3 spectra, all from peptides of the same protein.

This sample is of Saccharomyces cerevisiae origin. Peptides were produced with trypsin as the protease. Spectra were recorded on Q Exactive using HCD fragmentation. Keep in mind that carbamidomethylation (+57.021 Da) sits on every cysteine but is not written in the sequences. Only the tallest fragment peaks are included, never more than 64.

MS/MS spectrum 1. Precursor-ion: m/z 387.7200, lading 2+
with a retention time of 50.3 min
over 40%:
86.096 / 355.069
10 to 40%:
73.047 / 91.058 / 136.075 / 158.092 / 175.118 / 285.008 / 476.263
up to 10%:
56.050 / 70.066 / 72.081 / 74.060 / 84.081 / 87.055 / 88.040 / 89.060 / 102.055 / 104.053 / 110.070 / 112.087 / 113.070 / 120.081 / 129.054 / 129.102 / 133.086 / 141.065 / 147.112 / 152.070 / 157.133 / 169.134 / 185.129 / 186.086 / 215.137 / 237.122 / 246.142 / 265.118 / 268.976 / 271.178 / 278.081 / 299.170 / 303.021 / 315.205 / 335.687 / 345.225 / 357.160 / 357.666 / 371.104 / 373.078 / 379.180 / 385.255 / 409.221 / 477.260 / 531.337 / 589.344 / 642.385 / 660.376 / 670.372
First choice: NALMGLR
ID confidence: very likely
Interpreted peaks: y1 175.12, y3 345.23, y4 476.26, y5 589.34, y6 660.38, b2 186.09, b3 299.17, a1 87.06, a2 158.09, a3 271.18, immonium L/I 86.10, immonium M 104.05, immonium R-NH3 112.09

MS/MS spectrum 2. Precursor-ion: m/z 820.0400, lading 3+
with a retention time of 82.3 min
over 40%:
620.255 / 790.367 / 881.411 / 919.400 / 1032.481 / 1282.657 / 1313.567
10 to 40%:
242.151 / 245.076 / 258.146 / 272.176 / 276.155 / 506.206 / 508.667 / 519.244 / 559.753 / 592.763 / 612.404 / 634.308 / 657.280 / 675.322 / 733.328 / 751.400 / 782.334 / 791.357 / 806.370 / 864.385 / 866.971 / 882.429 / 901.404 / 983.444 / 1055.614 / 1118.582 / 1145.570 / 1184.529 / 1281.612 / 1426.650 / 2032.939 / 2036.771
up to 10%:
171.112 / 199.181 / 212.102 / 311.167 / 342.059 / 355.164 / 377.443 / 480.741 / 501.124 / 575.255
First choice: WLNCHAVTSDEILEGLNDDEK
ID confidence: near certain
Interpreted peaks: y2 276.16, y4 506.21, y5 620.26, y6 733.33, y7 790.37, y8 919.40, y9 1032.48, y10 1145.57, b6 782.33, b7 881.41, b10 1184.53, b10++ 592.76, b11 1313.57, b11++ 657.28, b12 1426.65, y2-H2O 258.15, y8-H2O 901.40, b7-NH3 864.39, a2 272.18, internal-AV 171.11, internal-DE 245.08

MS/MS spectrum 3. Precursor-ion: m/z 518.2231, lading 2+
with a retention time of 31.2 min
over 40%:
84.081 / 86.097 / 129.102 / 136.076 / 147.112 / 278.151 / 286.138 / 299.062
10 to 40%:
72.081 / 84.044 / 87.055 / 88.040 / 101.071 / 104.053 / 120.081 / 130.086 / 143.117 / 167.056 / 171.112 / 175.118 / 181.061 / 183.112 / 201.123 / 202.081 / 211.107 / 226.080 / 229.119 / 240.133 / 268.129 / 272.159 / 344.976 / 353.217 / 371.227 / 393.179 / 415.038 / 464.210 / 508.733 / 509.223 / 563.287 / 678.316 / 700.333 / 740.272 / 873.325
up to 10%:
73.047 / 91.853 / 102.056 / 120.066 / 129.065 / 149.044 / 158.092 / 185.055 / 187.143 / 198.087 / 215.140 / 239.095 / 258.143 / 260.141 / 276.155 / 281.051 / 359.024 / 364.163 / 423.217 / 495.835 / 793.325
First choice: QNDDGLDMK
ID confidence: near certain
Interpreted peaks: y1 147.11, y2 278.15, y3 393.18, y5 563.29, y6 678.32, y7 793.33, y1-H2O 129.10, y1-NH3 130.09, y2-H2O 260.14, b2-NH3 226.08, b7-H2O 740.27, a1 101.07, parent-H2O++ 509.22, internal-DGL 286.14, immonium Q-NH3 84.04, immonium K-NH3 84.08, immonium L/I 86.10, immonium N 87.06, immonium D 88.04, immonium M 104.05

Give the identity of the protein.
Nucleolar protein 4 (NOP4, P37838).

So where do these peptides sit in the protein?
QNDDGLDMK (18-26), NALMGLR (565-571), WLNCHAVTSDEILEGLNDDEK (572-592).

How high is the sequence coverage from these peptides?
The coverage comes to 37 of 685 residues, or 5%.